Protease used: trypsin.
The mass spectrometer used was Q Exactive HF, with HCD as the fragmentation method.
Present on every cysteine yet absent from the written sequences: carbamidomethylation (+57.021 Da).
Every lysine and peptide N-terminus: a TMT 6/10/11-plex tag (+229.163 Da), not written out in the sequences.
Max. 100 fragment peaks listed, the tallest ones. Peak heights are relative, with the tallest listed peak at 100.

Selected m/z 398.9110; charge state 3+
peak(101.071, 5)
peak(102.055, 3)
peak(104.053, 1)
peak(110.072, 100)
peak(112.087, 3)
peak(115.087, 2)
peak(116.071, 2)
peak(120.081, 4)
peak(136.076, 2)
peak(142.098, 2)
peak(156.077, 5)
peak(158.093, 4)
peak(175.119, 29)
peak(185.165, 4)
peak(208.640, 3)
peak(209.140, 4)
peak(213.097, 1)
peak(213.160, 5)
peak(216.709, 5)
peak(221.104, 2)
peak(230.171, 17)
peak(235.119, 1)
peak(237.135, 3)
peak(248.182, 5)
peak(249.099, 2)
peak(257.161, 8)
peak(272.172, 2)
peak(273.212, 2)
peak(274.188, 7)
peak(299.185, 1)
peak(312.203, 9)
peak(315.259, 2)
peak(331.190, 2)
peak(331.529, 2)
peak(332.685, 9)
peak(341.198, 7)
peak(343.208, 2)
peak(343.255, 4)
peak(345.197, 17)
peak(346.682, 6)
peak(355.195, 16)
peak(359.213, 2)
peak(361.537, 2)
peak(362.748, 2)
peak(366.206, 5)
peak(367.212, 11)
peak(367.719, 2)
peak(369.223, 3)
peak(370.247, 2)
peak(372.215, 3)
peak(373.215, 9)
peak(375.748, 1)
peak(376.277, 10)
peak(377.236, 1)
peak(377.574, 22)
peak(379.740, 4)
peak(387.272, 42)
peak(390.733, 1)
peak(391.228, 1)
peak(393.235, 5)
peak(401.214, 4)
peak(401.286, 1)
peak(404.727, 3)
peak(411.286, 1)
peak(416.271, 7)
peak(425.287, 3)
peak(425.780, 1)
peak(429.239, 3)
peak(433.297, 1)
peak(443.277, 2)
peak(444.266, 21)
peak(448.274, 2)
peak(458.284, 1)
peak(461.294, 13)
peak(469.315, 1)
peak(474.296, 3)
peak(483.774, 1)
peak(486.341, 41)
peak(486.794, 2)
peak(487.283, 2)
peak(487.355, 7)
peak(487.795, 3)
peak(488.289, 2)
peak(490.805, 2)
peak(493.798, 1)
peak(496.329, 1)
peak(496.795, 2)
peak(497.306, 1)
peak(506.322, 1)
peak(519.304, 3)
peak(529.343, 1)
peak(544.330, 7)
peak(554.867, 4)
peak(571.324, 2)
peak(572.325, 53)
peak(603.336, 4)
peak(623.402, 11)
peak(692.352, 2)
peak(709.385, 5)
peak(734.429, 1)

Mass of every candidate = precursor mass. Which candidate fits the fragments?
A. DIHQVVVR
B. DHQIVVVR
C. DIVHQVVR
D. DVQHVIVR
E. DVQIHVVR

Best fit: D
A count of matched b and y ions gives 5 for A, 3 for B, 5 for C, 12 for D and 7 for E.

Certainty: confident, 99%
Peak annotations: 101.071: imm(Q), 110.072: imm(H), 112.087: imm(R-NH3), 158.093: y1-NH3, 175.119: y1, 185.165: int. VI-CO, 209.140: int. HV-CO, 213.160: int. VI, 230.171: whole tag, 237.135: int. HV, 257.161: y2-NH3, 274.188: y2, 312.203: y5²⁺, 345.197: b1, 346.682: b4-NH3²⁺, 355.195: b4²⁺, 367.719: y6-NH3²⁺, 370.247: y3-NH3, 387.272: y3, 393.235: precursor-NH3³⁺, 404.727: b5²⁺, 416.271: a2, 444.266: b2, 469.315: y4-NH3, 486.341: y4, 544.330: a3, 572.325: b3, 623.402: y5, 692.352: b4-NH3, 709.385: b4, 734.429: y6-NH3